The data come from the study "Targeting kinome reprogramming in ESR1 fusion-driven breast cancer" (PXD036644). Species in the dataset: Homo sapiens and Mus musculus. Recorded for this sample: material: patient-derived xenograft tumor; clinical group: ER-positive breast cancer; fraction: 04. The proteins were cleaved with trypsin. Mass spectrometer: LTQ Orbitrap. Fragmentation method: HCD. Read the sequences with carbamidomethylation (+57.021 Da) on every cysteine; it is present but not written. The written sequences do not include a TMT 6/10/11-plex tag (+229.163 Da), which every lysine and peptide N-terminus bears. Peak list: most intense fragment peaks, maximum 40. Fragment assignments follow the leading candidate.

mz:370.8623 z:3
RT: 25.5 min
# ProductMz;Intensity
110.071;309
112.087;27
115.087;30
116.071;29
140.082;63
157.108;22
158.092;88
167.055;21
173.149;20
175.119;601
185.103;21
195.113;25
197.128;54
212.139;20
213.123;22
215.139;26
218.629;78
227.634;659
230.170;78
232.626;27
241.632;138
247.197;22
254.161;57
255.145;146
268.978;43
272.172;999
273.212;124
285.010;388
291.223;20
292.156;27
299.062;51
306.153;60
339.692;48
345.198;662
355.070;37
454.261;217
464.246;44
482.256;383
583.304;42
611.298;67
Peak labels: y2 at 272.172; b1 at 345.198; y1 at 175.119; b2 at 482.256; imm(H) at 110.071; a2 at 454.261; y2-NH3 at 255.145; b2++ at 241.632; y1-NH3 at 158.092; tag ion at 230.170; b3 at 611.298; b3++ at 306.153; y2-H2O at 254.161; b2-H2O at 464.246; a3 at 583.304; b2-H2O++ at 232.626; imm(R-NH3) at 112.087; y1-H2O at 157.108
Ranked matches:
  DHELDPR [80%]
  anything else [20%]
Observed mass: 1109.565 Da